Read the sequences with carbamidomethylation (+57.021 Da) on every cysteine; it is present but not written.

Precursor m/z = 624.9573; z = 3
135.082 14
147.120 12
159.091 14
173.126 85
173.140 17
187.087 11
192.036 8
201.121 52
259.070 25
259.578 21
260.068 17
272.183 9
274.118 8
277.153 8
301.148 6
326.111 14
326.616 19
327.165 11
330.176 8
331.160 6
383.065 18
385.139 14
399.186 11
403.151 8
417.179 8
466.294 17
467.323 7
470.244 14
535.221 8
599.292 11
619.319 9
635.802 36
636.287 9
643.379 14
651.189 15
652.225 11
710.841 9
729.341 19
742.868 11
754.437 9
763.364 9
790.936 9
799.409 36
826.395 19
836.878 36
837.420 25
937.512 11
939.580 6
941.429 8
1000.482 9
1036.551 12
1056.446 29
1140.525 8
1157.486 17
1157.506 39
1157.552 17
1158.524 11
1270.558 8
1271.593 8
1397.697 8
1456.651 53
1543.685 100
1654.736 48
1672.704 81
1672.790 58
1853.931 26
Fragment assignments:
ion	m/z
imm(W)	159.091
a2	173.126
b2	201.121
b4-H2O	399.186
y11(2+)	635.802
y7	826.395
y14(2+)	836.878
y8	941.429
y9	1056.446
y10	1157.506
y11	1270.558
y12	1456.651
y13	1543.685
y14-H2O	1654.736
y14	1672.704
Match: SLESWITDDTSGDYRK 99%
Molecular formula: C80H121N21O31; Theoretical neutral mass: 1871.8537 Da; Intensity explained: 47%; Bond coverage: 8 of 15; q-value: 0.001; Order not fixed by the main ion series: S1-L2, T10-K16

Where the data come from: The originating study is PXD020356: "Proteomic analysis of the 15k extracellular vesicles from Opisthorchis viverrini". The origin of the sample is Opisthorchis viverrini. Experimental condition: material: extracellular vesicles pelleting at 15,000 g (microvesicles); extract: EV cargo (luminal) proteins. Proteins were digested with trypsin. For these measurements the instrument was TripleTOF 6600.